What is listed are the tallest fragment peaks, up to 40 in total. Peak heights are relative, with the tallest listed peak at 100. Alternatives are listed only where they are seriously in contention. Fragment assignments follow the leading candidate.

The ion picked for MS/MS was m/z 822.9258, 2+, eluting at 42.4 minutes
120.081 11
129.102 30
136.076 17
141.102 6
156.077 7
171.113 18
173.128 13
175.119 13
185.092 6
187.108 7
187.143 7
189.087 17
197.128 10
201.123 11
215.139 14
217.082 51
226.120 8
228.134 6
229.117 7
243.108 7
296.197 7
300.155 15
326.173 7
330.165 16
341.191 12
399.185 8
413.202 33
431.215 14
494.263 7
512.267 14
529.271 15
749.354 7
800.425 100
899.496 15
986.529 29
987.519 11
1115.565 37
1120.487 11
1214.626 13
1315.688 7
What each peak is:
800.425 y8
899.496 y9 +V
986.529 y10 +S
1115.565 y11 +E
1214.626 y12 +V
1315.688 y13 +T
217.082 b2 +SE
330.165 b3 +L
431.215 b4 +T
171.113 y2-H2O
413.202 b4-H2O
512.267 b5-H2O
189.087 a2
173.128 int. TV-CO
185.092 int. PS
187.108 int. SV
187.143 int. LT-CO
197.128 int. VP
201.123 int. TV
215.139 int. LT
229.117 int. VE
341.191 int. PSR
Ranking:
- SELTVESVPSRPSSVA (fairly high)
PTMs: none | Share of listed intensity explained: 70% | Measured neutral mass: 1643.837 Da | Residues the ladder does not order: S1-E2, P9-A16

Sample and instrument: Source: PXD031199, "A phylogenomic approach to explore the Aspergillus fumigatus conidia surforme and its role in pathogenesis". Proteins were subjected to digestion with trypsin. The instrument used was Q Exactive HF.